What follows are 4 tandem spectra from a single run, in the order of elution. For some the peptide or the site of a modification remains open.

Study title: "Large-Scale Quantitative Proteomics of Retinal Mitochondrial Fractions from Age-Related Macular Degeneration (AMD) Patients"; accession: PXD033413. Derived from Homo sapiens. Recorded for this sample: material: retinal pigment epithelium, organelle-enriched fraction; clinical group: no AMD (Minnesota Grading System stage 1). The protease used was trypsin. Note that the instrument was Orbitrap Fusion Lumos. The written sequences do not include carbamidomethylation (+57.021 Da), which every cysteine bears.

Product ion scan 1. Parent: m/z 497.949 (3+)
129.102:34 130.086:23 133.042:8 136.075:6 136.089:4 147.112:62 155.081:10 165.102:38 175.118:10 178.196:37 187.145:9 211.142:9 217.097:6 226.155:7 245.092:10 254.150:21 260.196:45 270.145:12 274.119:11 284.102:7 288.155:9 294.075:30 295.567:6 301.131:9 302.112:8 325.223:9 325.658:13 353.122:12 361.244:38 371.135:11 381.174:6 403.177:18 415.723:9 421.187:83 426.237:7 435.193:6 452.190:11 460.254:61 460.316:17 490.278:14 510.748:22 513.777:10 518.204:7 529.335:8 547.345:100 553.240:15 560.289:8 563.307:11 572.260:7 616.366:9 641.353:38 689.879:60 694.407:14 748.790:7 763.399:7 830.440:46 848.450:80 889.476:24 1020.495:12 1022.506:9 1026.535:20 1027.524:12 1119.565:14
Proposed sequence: LPGVVHCLQEVLK 99%
Calculated monoisotopic mass: 1490.8279 Da
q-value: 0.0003
Fragment matches: 129.10 -> y1-18, 130.09 -> y1-17, 133.04 -> imm. C(cam), 147.11 -> y1, 211.14 -> b2, 254.15 -> int(PGV), 260.20 -> y2, 460.25 -> y12^3, 490.28 -> int(PGVVH), 513.78 -> y8^2, 563.31 -> y9^2, 616.37 -> y5, 641.35 -> y11^2, 689.88 -> y12^2, 763.40 -> b7, 889.48 -> y7, 1026.54 -> y8

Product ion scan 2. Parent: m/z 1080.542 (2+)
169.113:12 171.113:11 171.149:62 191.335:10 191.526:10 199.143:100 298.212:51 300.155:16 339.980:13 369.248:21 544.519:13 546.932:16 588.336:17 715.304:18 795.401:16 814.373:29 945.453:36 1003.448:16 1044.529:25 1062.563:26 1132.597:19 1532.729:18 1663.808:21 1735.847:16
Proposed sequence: VVVAENFDEIVNNENKDVL 90%
Calculated monoisotopic mass: 2159.0746 Da
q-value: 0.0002
Fragment matches: 171.11 -> int(VA), 171.15 -> a2, 199.14 -> b2, 298.21 -> b3, 300.16 -> int(VAE), 369.25 -> b4, 588.34 -> y5, 945.45 -> y8, 1044.53 -> y9

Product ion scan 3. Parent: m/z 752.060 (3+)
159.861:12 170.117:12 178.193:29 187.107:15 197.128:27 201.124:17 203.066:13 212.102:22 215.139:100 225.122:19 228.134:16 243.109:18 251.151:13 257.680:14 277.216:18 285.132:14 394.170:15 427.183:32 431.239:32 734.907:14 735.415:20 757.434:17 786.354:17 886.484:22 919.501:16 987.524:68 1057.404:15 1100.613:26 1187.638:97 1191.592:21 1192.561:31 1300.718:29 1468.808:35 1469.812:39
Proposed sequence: ELSDVQNPAISITENVLHFK 90%
Calculated monoisotopic mass: 2253.1641 Da
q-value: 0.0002
Fragment matches: 201.12 -> int(LS), 203.07 -> int(SD), 212.10 -> int(NP), 215.14 -> a2, 225.12 -> b2-18, 228.13 -> int(VQ), 243.11 -> int(QN), 251.15 -> int(LH), 285.13 -> int(HF), 427.18 -> b4-18, 431.24 -> y3, 734.91 -> y13^2, 735.42 -> y13^2 isotope, 757.43 -> y6, 786.35 -> b7, 886.48 -> y7, 987.52 -> y8, 1100.61 -> y9, 1187.64 -> y10, 1300.72 -> y11, 1468.81 -> y13, 1469.81 -> y13 isotope

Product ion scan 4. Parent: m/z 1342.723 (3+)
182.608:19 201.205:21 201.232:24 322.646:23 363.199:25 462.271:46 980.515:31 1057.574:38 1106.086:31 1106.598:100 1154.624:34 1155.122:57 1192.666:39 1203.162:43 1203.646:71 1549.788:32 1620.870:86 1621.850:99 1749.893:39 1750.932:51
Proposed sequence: LLVFHSPGELVVEEAPPPPPAVPSPEELTYLIEALFK isolated at M+1 60%; or something else 40%
Fragment matches: 363.20 -> int(APPP), 462.27 -> int(PPPAV), 980.52 -> b9, 1057.57 -> y19^2, 1106.09 -> y20^2, 1154.62 -> y21^2, 1155.12 -> y21^2 isotope, 1192.67 -> b11, 1203.16 -> y22^2, 1620.87 -> b15